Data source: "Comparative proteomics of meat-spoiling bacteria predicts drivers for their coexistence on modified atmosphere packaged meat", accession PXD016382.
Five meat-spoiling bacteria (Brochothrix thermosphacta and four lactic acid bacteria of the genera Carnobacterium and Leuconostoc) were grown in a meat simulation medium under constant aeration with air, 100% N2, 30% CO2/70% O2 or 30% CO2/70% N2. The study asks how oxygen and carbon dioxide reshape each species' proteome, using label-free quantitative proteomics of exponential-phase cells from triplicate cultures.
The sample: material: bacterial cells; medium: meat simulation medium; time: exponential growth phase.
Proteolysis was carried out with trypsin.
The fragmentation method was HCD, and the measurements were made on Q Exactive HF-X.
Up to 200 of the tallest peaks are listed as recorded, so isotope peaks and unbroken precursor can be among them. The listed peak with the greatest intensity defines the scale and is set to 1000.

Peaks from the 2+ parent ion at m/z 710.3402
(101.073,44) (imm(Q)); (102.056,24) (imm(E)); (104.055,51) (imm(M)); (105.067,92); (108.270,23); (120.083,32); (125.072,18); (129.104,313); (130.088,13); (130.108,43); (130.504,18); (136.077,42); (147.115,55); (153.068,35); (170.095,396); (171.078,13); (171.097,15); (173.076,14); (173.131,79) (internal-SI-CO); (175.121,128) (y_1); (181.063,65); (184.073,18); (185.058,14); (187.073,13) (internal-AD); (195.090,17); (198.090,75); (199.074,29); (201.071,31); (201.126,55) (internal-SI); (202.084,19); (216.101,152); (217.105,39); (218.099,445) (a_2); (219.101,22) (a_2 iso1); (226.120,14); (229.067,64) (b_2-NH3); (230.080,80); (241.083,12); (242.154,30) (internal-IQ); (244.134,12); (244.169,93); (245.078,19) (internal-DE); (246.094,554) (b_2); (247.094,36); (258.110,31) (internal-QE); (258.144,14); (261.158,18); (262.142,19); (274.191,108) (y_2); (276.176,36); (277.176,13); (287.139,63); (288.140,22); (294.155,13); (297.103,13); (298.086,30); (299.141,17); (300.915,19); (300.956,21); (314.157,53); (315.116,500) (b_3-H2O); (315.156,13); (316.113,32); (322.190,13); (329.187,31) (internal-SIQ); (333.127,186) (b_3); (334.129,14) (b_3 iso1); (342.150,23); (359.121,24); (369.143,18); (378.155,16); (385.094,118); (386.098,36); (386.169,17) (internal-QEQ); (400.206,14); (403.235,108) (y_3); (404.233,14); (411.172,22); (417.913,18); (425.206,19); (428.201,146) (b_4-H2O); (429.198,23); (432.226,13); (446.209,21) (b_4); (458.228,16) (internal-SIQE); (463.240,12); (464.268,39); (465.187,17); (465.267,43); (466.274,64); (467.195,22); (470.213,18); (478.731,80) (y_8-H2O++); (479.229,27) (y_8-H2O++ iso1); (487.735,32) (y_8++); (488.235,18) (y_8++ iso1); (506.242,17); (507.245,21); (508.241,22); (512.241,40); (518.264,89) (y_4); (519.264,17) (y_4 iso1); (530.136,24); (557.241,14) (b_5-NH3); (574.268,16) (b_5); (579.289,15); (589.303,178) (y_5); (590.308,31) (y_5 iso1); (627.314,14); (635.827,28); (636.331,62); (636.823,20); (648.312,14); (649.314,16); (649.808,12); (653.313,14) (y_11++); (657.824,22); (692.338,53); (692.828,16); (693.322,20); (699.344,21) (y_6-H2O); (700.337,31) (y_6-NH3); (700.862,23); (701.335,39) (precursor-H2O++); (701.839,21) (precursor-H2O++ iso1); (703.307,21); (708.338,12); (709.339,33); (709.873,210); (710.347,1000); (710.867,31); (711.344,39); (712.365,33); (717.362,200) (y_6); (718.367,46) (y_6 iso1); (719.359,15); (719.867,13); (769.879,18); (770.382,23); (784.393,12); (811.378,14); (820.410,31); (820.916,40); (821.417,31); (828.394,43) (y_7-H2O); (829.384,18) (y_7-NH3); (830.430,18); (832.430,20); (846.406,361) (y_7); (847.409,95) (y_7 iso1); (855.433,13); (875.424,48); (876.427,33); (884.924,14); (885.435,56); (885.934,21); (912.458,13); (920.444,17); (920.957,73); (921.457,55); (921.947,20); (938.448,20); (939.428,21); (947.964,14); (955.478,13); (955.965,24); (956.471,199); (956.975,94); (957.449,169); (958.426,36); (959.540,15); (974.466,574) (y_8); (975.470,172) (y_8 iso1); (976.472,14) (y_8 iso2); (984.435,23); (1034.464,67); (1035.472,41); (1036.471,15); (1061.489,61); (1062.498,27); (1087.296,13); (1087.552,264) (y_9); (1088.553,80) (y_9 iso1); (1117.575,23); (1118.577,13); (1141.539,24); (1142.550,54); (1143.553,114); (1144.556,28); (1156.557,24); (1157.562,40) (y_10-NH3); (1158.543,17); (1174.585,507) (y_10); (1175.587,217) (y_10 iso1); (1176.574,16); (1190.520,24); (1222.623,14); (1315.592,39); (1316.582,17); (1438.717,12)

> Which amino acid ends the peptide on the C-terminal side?
Arginine (R).

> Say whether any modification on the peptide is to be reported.
No, there is none to report.

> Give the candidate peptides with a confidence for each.
NMSIQEQADEVR, probability 0.99

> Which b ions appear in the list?
b2, b3, b4 and b5.

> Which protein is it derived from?
Inosine-5'-monophosphate dehydrogenase (guaB, A0A2R8A4L3, Carnobacterium divergens), residues 77 to 88.